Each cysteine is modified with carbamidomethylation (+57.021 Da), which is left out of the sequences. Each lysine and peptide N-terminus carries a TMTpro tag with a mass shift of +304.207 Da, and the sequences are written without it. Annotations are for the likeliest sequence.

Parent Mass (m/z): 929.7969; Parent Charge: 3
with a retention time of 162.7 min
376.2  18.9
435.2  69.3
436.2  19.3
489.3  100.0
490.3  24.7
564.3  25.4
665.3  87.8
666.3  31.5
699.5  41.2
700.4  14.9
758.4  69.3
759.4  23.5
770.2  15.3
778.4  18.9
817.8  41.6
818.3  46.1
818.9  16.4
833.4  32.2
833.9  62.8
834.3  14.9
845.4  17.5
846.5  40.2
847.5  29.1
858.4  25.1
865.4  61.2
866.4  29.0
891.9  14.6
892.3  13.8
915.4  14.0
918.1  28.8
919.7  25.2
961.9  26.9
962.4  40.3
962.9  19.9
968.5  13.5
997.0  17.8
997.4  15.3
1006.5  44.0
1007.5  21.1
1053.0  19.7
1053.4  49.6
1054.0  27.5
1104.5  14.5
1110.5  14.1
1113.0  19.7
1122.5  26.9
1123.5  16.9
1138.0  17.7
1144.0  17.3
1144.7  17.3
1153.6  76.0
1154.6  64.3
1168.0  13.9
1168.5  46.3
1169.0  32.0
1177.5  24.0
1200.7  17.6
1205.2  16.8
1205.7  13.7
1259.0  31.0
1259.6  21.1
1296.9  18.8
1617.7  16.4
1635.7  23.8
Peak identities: 435.2 [y3 +YPR] | 564.3 [y4 +E] | 665.3 [y5 +T] | 778.4 [y6 +L] | 865.4 [y7 +S] | 1122.5 [y9 +WA] | 818.3 [y14++] | 891.9 [y15++ +F] | 376.2 [b1 +A] | 489.3 [b2 +I] | 699.5 [b4 +PL] | 846.5 [b5 +F] | 1006.5 [b6 +C] | 1153.6 [b7 +F] | 833.9 [b12++] | 962.4 [b14++ +WA] | 1113.0 [b17++ +SLT] | 1177.5 [b18++ +E] | 1259.0 [b19++ +Y] | 1104.5 [y9-H2O] | 1617.7 [y14-NH3] | 1053.0 [b16-H2O++] | 1168.0 [b18-H2O++] | 436.2 [y3 13C] | 490.3 [b2 13C] | 666.3 [y5 13C] | 700.4 [b4 13C] | 866.4 [y7 13C] | 1007.5 [b6 13C] | 1123.5 [y9 13C] | 1154.6 [b7 13C]
Leading candidate: AIPLFCFPDGNEWASLTEYPR
Certainty: 0.99
Not ruled out: n/a
PTMs: only the fixed ones
Chemical formula: C123[13C]7H188N28[15N]2O36S
Theoretical neutral mass: 2786.3699 Da
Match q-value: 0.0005

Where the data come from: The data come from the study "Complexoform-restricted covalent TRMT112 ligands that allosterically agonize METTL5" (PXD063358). Sample: Homo sapiens. Sample conditions: strain: Ramos; material: cells; extract: streptavidin enrichment of probe-labelled proteins (protein-directed ABPP); method: TMT multiplex, MS3, Orbitrap; multiplexed conditions: DMSO or competitors FWG-1A, FWG-1B, FWG-2A, FWG-2B (50 µM, 3 h) followed by alkyne probes FWG-3A, FWG-3B, FWG-4A, FWG-4B (10 µM, 1 h); fraction: 09. The proteins were cleaved with trypsin. Peptides were fragmented with CID. Expect fragment mass errors of up to 0.5 m/z.